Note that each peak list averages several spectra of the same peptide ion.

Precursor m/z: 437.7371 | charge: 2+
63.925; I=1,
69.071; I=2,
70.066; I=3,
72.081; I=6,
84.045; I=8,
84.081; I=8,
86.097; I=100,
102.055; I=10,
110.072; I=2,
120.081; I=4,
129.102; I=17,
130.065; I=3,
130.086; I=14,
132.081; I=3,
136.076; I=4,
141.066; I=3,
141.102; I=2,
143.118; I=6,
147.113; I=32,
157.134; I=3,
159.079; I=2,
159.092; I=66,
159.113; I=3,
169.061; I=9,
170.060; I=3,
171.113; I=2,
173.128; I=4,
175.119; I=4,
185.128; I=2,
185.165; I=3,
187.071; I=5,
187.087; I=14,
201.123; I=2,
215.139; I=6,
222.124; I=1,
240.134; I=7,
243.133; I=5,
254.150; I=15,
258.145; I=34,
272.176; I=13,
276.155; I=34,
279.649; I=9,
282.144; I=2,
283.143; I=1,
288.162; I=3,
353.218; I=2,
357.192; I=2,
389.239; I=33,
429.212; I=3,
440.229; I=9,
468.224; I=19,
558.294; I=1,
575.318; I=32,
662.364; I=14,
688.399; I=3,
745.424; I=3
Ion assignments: 84.045 is imm(E-H2O), 84.081 is imm(K-NH3), 86.097 is imm(L/I), 102.055 is a1, 129.102 is y1-H2O, 130.086 is y1-NH3, 143.118 is int GI-CO, 147.113 is y1, 159.079 is a2, 159.092 is imm(W), 169.061 is b2-H2O, 171.113 is int GI, 187.071 is b2, 215.139 is int IE-CO, 243.133 is int IE, 258.145 is y2-H2O, 276.155 is y2, 279.649 is y4-NH3^2, 282.144 is b3-H2O, 288.162 is y4^2, 357.192 is int GIW, 389.239 is y3, 429.212 is int WIE, 468.224 is b4-H2O, 558.294 is y4-NH3, 575.318 is y4, 688.399 is y5, 745.424 is y6
Leading candidate: EGIWIEK (99%)
Monoisotopic mass: 873.4596 Da; Protein's organism: Escherichia coli; Order taken from the database: none

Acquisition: The sample was prepared from Escherichia coli. Fragmentation = HCD.